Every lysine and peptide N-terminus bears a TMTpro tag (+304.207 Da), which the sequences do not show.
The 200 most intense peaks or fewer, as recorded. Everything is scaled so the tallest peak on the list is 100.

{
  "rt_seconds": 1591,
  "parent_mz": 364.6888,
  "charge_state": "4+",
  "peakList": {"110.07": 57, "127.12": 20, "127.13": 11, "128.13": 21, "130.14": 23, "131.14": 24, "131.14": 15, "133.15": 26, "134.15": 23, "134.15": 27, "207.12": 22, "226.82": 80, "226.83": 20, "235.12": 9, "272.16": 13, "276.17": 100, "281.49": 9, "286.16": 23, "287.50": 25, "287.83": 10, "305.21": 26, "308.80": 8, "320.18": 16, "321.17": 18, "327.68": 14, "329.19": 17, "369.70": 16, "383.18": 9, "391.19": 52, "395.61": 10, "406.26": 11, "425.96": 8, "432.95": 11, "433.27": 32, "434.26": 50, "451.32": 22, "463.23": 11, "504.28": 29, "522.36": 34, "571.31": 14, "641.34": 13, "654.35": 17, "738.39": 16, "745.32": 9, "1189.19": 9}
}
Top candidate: EHM[+15.9949]PHIDTR
Chance of being right: 99%
Formula: C55[13C]7H99N17[15N]2O19S
Intensity explained: 65%
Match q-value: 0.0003
Neutral mass: 1454.726 Da
Interpreted peaks: y2 276.17; imm H 110.07; y3 391.19; b1 434.26; y4 504.28; reporter ion 134.15; reporter ion 133.15; whole tag 305.21; reporter ion 131.14; reporter ion 134.15; reporter ion 130.14; b2 2+ 286.16; int PH-CO 207.12; reporter ion 128.13; reporter ion 127.12; y5 2+ 321.17; b3-CH4SO 654.35; y6 738.39; y6 2+ 369.70; reporter ion 131.14; b2 571.31; y5 641.34; int PHID 463.23; a1 406.26; reporter ion 127.13; int PH 235.12

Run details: Protease for the digest: trypsin. MS used: Orbitrap Fusion Lumos.